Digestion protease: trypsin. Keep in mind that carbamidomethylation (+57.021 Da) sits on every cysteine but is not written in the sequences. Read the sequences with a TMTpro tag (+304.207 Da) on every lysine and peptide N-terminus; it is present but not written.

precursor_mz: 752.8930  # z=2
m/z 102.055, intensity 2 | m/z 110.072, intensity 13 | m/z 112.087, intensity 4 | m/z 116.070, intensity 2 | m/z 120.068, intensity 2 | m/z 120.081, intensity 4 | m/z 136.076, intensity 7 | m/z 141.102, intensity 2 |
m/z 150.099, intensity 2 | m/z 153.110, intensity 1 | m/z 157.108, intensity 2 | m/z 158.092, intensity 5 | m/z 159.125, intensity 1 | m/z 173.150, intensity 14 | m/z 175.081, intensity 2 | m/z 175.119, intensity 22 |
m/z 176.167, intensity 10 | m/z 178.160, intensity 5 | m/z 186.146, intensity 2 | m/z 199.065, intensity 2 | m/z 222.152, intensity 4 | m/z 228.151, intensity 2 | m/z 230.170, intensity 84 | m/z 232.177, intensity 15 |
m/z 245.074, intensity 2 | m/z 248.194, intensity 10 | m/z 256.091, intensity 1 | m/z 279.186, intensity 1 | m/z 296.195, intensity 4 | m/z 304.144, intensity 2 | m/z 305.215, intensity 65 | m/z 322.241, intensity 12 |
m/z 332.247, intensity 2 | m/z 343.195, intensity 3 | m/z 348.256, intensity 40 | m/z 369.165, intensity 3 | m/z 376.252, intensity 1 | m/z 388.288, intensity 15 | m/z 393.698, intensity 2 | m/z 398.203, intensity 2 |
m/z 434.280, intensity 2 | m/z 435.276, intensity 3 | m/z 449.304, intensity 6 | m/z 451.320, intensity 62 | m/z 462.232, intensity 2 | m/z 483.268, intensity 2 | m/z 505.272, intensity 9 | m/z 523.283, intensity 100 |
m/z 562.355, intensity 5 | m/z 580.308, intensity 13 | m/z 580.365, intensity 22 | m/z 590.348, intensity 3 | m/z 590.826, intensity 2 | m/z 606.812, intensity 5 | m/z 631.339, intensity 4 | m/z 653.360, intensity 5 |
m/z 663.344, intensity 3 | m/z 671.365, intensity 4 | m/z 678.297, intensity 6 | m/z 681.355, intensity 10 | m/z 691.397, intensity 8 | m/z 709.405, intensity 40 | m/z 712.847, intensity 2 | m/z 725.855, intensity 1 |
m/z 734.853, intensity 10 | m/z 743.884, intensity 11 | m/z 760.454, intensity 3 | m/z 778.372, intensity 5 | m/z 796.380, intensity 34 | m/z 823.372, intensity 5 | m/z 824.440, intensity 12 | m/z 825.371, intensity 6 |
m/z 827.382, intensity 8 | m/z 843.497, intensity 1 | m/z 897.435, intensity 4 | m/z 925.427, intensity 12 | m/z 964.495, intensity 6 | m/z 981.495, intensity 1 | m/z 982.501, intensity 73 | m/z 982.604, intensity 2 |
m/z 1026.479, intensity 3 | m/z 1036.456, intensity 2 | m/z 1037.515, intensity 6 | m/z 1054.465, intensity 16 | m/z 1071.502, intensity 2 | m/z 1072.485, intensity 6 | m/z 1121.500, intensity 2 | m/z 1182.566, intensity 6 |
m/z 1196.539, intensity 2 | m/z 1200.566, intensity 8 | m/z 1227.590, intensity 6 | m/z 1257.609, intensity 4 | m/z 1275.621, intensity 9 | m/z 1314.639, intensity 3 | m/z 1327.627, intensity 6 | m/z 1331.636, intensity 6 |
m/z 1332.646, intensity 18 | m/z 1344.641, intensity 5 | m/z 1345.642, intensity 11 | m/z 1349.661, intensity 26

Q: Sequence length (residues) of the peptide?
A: A total of 7 residues.

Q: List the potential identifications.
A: W[Dioxidation]GTDEEK
How sure: 0.90
Next best: n/a

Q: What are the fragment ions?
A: 102.055 -> Imm-E; 305.215 -> tag ion; 451.320 -> y1+; 523.283 -> b1+; 562.355 -> y2-H2O+; 580.308 -> b2+; 580.365 -> y2+; 653.360 -> a3+; 663.344 -> b3-H2O+; 681.355 -> b3+; 691.397 -> y3-H2O+; 709.405 -> y3+; 743.884 -> parent-H2O++; 778.372 -> b4-H2O+; 796.380 -> b4+; 824.440 -> y4+; 925.427 -> b5+; 964.495 -> y6-H2O+; 982.501 -> y6+; 1036.456 -> b6-H2O+; 1054.465 -> b6+

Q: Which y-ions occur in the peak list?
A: y1, y2, y3, y4 and y6.

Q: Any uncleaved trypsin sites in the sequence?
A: No missed cleavages.

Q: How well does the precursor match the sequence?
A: Error +0.8 ppm vs. calculated m/z 752.8924.

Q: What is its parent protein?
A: Annexin A5 (ANXA5, P08758), residues 187 to 193.